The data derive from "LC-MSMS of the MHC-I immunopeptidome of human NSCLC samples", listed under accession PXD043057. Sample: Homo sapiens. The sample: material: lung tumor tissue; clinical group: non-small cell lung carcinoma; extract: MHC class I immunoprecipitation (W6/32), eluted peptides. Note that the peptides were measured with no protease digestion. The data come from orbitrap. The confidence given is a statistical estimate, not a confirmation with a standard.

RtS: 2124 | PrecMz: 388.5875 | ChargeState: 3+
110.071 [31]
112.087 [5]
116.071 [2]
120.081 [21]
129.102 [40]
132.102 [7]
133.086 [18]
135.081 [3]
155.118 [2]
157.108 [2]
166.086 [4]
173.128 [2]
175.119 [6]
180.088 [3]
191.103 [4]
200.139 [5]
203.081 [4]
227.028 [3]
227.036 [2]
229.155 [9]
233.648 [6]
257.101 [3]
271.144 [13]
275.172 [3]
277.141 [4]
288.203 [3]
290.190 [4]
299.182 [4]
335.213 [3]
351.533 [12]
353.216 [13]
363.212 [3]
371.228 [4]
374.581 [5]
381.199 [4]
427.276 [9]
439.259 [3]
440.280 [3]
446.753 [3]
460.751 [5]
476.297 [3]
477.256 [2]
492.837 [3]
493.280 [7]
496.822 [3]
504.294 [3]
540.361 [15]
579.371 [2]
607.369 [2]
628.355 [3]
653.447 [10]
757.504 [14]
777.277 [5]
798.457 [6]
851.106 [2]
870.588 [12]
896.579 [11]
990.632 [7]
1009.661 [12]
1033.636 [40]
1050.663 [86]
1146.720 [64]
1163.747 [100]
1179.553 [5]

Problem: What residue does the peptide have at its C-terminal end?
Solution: L/I, that is, leucine or isoleucine.

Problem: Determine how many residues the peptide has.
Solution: Number of residues: 9.

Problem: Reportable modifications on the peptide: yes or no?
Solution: No reportable modification.

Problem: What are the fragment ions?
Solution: 110.071 -> imm(H), 112.087 -> imm(R-NH3), 132.102 -> y1, 191.103 -> b3 2+, 277.141 -> b2-NH3, 288.203 -> y2, 381.199 -> b3, 427.276 -> y3-NH3, 477.256 -> b4-NH3, 540.361 -> y4-NH3, 579.371 -> a5, 607.369 -> b5, 653.447 -> y5-NH3, 870.588 -> y7, 1009.661 -> y8-NH3, 1163.747 -> parent

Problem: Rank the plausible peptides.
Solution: HRSILLRRL
P(correct): 99%

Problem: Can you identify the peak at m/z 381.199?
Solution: m/z: 381.199 | Ion: b3 | Description: the first 3 residues (HRS), charge 1+

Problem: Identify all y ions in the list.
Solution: y1, y2 and y7.

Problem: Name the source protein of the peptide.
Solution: Sphingomyelin synthase-related protein 1 (SAMD8, Q96LT4), residues 224 to 232.